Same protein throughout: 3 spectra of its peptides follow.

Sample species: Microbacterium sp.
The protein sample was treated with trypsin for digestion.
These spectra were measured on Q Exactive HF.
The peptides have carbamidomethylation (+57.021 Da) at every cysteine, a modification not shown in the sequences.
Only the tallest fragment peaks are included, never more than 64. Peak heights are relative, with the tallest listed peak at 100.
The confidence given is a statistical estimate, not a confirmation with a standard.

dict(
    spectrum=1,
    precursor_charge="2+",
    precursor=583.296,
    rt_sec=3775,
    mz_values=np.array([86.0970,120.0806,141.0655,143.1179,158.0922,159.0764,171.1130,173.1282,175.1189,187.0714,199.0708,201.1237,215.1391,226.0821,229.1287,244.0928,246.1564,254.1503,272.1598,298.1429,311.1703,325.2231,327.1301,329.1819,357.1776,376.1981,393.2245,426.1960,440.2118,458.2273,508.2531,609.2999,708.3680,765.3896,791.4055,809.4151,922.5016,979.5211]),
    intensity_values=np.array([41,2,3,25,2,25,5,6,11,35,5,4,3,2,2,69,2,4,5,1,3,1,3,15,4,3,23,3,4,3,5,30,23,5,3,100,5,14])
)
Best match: DAGITVTDFAR - high
Peak annotations: 175.12 is y1+ +R, 246.16 is y2+ +A, 393.22 is y3+ +F, 508.25 is y4+ +D, 609.30 is y5+ +T, 708.37 is y6+ +V, 809.42 is y7+ +T, 922.50 is y8+ +I, 979.52 is y9+ +G, 187.07 is b2+ +DA, 244.09 is b3+ +G, 357.18 is b4+ +I, 458.23 is b5+ +T, 158.09 is y1-NH3+, 229.13 is y2-NH3+, 376.20 is y3-NH3+, 791.41 is y7-H2O+, 226.08 is b3-H2O+, 440.21 is b5-H2O+, 159.08 is a2+, 329.18 is a4+, 143.12 is int GI-CO, 171.11 is int GI, 173.13 is int TV-CO, 201.12 is int TV, 215.14 is int IT, 254.15 is int GIT-H2O, 272.16 is int GIT, 86.10 is immonium L/I, 120.08 is immonium F

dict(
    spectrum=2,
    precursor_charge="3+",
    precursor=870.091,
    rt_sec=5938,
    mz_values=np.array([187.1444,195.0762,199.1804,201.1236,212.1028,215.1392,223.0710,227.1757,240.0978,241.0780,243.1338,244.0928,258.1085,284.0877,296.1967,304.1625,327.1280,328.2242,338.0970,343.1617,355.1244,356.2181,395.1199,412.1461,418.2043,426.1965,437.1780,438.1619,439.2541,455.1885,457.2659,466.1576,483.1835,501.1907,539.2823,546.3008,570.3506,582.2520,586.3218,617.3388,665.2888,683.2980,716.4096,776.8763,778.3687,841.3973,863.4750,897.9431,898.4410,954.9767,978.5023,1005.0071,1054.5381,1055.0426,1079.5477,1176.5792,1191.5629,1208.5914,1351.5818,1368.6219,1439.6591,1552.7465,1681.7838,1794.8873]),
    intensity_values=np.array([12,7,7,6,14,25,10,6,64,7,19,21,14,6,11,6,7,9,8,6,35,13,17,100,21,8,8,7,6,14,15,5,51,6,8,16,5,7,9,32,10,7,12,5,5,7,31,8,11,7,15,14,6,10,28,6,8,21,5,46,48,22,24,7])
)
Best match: EQDGAVTLIELACETDFVAKNER - high
Peak annotations: 304.16 is y2+ +ER, 418.20 is y3+ +N, 546.30 is y4+ +K, 617.34 is y5+ +A, 716.41 is y6+ +V, 863.48 is y7+ +F, 978.50 is y8+ +D, 1079.55 is y9+ +T, 1208.59 is y10+ +E, 1368.62 is y11+ +C, 1439.66 is y12+ +A, 1552.75 is y13+ +L, 776.88 is y13++, 1681.78 is y14+ +E, 841.40 is y14++, 1794.89 is y15+ +I, 897.94 is y15++, 1005.01 is y17++ +TL, 1054.54 is y18++ +V, 258.11 is b2+ +EQ, 501.19 is b5+ +DGA, 1191.56 is y10-NH3+, 240.10 is b2-H2O+, 355.12 is b3-H2O+, 412.15 is b4-H2O+, 483.18 is b5-H2O+, 582.25 is b6-H2O+, 683.30 is b7-H2O+, 187.14 is int TL-CO, 199.18 is int LI-CO, 201.12 is int VT, 215.14 is int TL, 227.18 is int LI, 243.13 is int IE, 244.09 is int QD, 328.22 is int TLI, 343.16 is int DGAV, 356.22 is int LIE, 457.27 is int TLIE, 898.44 is y15++ 13C, 1055.04 is y18++ 13C

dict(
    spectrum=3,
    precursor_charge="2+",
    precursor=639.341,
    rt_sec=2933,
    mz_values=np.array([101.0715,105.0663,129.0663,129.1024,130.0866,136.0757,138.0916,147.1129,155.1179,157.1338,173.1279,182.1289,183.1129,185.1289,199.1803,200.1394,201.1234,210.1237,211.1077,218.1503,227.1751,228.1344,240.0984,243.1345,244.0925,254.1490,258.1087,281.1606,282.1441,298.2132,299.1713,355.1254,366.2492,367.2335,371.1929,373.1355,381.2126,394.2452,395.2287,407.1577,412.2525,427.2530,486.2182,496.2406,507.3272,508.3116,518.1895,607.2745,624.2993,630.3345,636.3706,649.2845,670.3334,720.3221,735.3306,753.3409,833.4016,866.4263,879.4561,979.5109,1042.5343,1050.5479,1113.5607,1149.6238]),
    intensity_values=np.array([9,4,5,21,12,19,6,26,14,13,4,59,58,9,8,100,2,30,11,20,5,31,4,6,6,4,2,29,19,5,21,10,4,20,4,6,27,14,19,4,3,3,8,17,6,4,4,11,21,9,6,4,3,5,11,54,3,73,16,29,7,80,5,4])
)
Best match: QVALLEQDYAK - high
Peak annotations: 147.11 is y1+ +K, 218.15 is y2+ +A, 381.21 is y3+ +Y, 496.24 is y4+ +D, 624.30 is y5+ +Q, 753.34 is y6+ +E, 866.43 is y7+ +L, 979.51 is y8+ +L, 1050.55 is y9+ +A, 1149.62 is y10+ +V, 228.13 is b2+ +QV, 299.17 is b3+ +A, 412.25 is b4+ +L, 129.10 is y1-H2O+, 130.09 is y1-NH3+, 201.12 is y2-NH3+, 607.27 is y5-NH3+, 735.33 is y6-H2O+, 210.12 is b2-H2O+, 211.11 is b2-NH3+, 281.16 is b3-H2O+, 282.14 is b3-NH3+, 394.25 is b4-H2O+, 395.23 is b4-NH3+, 507.33 is b5-H2O+, 508.31 is b5-NH3+, 636.37 is b6-H2O+, 879.46 is b8-H2O+, 1113.56 is b10-H2O+, 101.07 is a1+, 200.14 is a2+, 630.33 is p-H2O++, 157.13 is int AL-CO, 185.13 is int AL, 199.18 is int LL-CO, 227.18 is int LL, 240.10 is int EQ-H2O, 243.13 is int LE, 244.09 is int QD, 258.11 is int EQ, 298.21 is int ALL, 355.13 is int EQD-H2O, 371.19 is int LEQ, 373.14 is int EQD, 407.16 is int QDY, 427.25 is int ALLE, 486.22 is int LEQD, 136.08 is immonium Y

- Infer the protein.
  Translation elongation factor Ts (tsf, A0ACD4B1G6, Microbacterium maritypicum).

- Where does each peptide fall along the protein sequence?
  EQDGAVTLIELACETDFVAKNER (66-88), QVALLEQDYAK (238-248), DAGITVTDFAR (260-270).

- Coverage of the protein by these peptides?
  In residues: 45 of 275, or 16%.